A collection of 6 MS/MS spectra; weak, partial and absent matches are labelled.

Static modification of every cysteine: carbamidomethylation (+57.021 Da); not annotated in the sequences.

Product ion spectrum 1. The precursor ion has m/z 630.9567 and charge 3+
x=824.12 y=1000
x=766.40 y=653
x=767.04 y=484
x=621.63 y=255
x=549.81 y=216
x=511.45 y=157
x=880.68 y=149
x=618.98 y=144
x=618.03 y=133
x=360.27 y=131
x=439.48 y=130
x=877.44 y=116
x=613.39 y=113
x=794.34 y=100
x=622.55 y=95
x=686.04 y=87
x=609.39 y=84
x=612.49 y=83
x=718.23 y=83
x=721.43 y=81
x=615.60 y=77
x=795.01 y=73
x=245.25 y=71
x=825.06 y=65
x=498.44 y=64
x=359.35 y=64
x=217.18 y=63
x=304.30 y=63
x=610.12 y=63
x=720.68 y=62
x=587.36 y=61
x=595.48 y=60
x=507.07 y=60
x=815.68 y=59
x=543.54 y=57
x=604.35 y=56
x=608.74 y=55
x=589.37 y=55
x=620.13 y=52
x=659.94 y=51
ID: MLDPEDM(ox)VNSVKPDER - very likely
Cleavages seen: 5 of 15; Observed mass: 1889.848 Da; Residues the ladder does not order: E5-D14, E15-R16
Marked peaks: 217.18 [a2] | 245.25 [b2] | 304.30 [y2] | 360.27 [b3] | 511.45 [y13+++] | 549.81 [y14+++] | 718.23 [y12++] | 766.40 [y13++] | 794.34 [b14++] | 824.12 [y14++] | 880.68 [y15++]

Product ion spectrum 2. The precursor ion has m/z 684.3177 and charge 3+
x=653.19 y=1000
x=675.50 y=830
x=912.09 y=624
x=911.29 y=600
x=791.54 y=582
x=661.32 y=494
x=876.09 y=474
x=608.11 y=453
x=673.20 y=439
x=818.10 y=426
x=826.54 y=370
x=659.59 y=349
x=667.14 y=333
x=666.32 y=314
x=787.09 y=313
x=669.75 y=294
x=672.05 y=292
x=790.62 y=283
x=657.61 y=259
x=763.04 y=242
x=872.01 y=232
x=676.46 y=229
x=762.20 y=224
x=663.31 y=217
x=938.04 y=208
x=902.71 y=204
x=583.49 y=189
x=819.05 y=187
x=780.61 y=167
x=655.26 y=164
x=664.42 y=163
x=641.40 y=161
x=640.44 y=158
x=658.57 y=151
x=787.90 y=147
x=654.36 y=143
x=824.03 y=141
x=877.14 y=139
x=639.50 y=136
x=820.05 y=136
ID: TEAVQNENKTSDDKSQEK - very likely
Cleavages seen: 5 of 17; Observed mass: 2049.931 Da; Residues the ladder does not order: T1-E2, A3-Q5, N6-E7, K9-D12, D13-K18
Marked peaks: 583.49 [y10++] | 640.44 [y11++] | 659.59 [b12++] | 762.20 [y13++] | 911.29 [y16++]

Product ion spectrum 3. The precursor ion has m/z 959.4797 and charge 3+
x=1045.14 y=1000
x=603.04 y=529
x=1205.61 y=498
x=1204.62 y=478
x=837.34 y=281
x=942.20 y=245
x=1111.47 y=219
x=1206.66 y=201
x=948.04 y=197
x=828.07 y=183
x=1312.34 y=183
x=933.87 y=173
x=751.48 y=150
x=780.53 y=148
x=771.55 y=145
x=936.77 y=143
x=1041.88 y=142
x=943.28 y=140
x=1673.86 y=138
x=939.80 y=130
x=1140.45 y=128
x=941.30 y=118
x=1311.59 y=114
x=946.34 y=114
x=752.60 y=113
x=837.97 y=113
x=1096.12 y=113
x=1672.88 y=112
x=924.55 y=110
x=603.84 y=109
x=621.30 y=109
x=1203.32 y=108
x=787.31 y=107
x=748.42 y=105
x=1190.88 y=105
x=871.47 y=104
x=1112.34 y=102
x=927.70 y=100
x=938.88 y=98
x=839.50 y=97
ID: AGQIQGSMSTGGGAQGGGGIPQDIQSIIYK - toss-up
Observed mass: 2875.417 Da
Marked peaks: 603.04 [y10++] | 751.48 [y6] | 771.55 [b19-H2O++] | 780.53 [b19++] | 828.07 [b20-H2O++] | 837.34 [y16++ or b20++] | 1204.62 [y10] | 1672.88 [b20] | 1673.86 [y16]

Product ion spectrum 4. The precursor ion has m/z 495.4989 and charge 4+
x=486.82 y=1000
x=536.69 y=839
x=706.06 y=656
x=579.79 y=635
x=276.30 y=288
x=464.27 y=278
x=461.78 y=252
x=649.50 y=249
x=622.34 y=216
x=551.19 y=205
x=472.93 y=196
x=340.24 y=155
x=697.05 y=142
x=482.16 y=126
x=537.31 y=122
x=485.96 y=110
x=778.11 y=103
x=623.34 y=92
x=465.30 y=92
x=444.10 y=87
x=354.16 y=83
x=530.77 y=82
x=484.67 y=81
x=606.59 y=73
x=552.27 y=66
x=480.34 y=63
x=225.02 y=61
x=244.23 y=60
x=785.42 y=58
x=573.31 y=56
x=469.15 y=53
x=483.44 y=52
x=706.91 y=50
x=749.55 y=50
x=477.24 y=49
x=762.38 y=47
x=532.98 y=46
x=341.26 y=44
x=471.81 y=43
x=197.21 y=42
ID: ELEDYKLEHGTISGYPK - near certain
Cleavages seen: 6 of 16; Observed mass: 1977.966 Da; Residues the ladder does not order: E1-E3, K6-E8, H9-I12, G14-K17
Marked peaks: 225.02 [b2-H2O] | 276.30 [y5++] | 354.16 [b3-H2O] | 444.10 [y12+++] | 464.27 [y4] | 465.30 [y4 13C] | 469.15 [b4-H2O] | 480.34 [y9++] | 486.82 [b4] | 536.69 [y14+++] | 551.19 [y5] | 552.27 [y5 13C]

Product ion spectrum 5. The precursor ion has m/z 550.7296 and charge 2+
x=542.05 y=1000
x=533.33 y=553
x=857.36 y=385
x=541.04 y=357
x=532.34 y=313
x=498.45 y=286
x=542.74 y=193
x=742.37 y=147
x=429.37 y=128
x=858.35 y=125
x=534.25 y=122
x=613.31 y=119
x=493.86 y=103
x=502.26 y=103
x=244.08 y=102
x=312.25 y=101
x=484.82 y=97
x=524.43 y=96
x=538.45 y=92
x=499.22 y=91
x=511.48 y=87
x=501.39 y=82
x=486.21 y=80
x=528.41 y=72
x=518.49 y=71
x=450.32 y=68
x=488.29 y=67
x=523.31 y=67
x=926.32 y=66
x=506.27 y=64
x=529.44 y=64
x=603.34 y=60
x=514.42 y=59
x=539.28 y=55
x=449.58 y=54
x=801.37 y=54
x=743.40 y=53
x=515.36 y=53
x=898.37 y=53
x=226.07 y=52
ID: NEDEDSVHR - very likely
Cleavages seen: 7 of 8; Observed mass: 1099.445 Da; Residues the ladder does not order: S6-V7
Marked peaks: 226.07 [b2-H2O] | 244.08 [b2] | 312.25 [y2] | 429.37 [y7++] | 484.82 [y8-H2O++] | 488.29 [b4] | 493.86 [y8++] | 498.45 [y4] | 542.05 [prec-H2O++] | 603.34 [b5] | 613.31 [y5] | 742.37 [y6] | 743.40 [y6 13C] | 857.36 [y7] | 858.35 [y7 13C] | 898.37 [a8] | 926.32 [b8]

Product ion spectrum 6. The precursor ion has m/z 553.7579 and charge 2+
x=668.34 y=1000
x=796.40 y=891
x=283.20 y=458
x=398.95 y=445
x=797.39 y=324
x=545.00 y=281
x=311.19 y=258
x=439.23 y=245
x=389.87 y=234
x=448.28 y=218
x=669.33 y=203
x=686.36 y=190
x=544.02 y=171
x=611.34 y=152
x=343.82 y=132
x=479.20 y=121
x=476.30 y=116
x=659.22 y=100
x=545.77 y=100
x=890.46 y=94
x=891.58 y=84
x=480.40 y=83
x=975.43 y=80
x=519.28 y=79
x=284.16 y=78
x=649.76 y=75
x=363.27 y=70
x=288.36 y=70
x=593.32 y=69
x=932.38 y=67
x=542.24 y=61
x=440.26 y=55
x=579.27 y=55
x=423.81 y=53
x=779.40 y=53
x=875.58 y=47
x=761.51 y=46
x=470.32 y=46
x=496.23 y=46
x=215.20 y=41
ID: FYQGYCLR - near certain
Cleavages seen: 6 of 7; Observed mass: 1105.501 Da; Residues the ladder does not order: F1-Y2
Marked peaks: 283.20 [a2] | 288.36 [y2] | 311.19 [b2] | 398.95 [y6++] | 439.23 [b3] | 440.26 [b3 13C] | 448.28 [y3] | 479.20 [b4-NH3] | 496.23 [b4] | 545.00 [prec-H2O++] | 593.32 [y4-H2O] | 611.34 [y4] | 659.22 [b5] | 668.34 [y5] | 669.33 [y5 13C] | 779.40 [y6-NH3] | 796.40 [y6] | 797.39 [y6 13C] | 932.38 [b7]

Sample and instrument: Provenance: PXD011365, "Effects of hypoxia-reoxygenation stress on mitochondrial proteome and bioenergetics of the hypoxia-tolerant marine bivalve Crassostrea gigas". The sample comes from Magallana gigas. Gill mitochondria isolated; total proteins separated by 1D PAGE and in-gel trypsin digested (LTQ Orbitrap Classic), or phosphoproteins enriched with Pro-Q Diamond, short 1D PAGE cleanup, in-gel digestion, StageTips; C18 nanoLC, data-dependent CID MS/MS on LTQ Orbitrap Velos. Digestion protease: trypsin. Expect fragment mass errors of up to 0.5 m/z.